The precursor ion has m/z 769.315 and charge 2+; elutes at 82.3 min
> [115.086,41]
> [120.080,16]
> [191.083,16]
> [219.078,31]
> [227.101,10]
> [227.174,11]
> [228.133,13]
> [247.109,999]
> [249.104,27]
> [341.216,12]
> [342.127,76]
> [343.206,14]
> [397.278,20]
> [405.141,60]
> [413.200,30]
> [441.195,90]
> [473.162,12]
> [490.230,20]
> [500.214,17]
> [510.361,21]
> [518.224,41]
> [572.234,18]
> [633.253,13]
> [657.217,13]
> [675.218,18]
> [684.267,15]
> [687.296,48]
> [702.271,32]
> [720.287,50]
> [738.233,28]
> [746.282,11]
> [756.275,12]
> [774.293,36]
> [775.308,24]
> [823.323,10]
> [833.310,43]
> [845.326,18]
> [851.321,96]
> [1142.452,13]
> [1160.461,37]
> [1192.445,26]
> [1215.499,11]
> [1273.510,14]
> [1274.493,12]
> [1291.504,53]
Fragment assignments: 191.083 (a(2)); 219.078 (b(2)); 227.101 (internal PE); 247.109 (y(2)); 342.127 (internal PED); 405.141 (b(4)); 441.195 (internal PEDV); 490.230 (a(5)); 500.214 (b(5)-H2O); 518.224 (b(5)); 572.234 (y(5)-H2O); 687.296 (y(6)); 702.271 (b(7)-H2O); 720.287 (b(7)); 823.323 (a(8)); 833.310 (b(8)-H2O); 851.321 (b(8)); 1192.445 (b(11)); 1291.504 (b(12))
Peptide: SMADISDMPEDVPM [confident, 99%]
Formula: C62H100N14O25S3; Calculated mass: 1536.6146 Da; Bonds covered: 7 of 13; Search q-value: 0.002; Species: Caenorhabditis elegans

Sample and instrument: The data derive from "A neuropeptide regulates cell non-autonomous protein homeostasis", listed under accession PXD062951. The sample material stems from Caenorhabditis elegans. Conditions of this sample: material: whole worms (adult hermaphrodites); time: day 2 of adulthood; medium: liquid culture with E. coli OP50; extract: methanol/water/acetic acid peptide extract, delipidated, size-excluded, C18 desalted. These are peptides measured without any protease digest. Recorded on Q Exactive.